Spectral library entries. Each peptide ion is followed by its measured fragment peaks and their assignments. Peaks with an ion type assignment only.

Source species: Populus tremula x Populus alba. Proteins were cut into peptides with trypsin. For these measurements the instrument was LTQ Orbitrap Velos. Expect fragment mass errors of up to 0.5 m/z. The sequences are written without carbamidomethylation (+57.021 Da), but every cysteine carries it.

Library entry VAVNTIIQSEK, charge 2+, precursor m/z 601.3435
1) 363.21(49) <y3>
2) 491.24(74) <y4>
3) 516.24(94) <y9^2>
4) 717.51(80) <y6>
5) 718.51(37) <y6 M+1>
6) 818.53(55) <y7>
7) 819.49(25) <y7 M+1>
8) 932.49(100) <y8>
9) 933.60(47) <y8 M+1>
10) 1031.69(63) <y9>
11) 1032.73(26) <y9 M+1>
Assignment confidence: 99%